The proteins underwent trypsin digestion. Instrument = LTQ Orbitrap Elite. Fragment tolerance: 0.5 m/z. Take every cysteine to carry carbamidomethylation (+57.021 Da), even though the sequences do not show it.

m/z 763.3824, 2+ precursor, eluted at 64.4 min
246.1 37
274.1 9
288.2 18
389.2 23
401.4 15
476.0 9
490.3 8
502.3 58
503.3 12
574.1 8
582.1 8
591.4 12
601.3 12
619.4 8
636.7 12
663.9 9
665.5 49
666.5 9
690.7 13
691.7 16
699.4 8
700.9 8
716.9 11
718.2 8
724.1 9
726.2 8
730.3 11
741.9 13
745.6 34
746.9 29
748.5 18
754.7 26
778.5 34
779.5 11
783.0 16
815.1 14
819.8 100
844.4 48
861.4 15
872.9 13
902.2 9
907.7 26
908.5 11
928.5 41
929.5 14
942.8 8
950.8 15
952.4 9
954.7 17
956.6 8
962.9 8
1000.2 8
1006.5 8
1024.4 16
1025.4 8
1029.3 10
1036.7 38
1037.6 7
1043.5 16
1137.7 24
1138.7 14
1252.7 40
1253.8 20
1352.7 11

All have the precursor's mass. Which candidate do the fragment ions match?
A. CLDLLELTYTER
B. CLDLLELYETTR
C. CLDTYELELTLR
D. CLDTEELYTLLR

D

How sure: 99%
Assigned peaks: y2 at 288.2 | y3 at 401.4 | y4 at 502.3 | y5 at 665.5 | y6 at 778.5 | y7 at 907.7 | y8 at 1036.7 | y9 at 1137.7 | y10 at 1252.7 | b2 at 274.1 | b3 at 389.2 | b4 at 490.3 | b5 at 619.4 | b7 at 861.4 | b8 at 1024.4 | b5-H2O at 601.3 | b6-H2O at 730.3 | b8-H2O at 1006.5 | a2 at 246.1 | a5 at 591.4 | parent-H2O++ at 754.7 | y4 isotope at 503.3 | y5 isotope at 666.5 | y6 isotope at 779.5 | y7 isotope at 908.5 | b8 isotope at 1025.4 | y8 isotope at 1037.6 | y9 isotope at 1138.7 | y10 isotope at 1253.8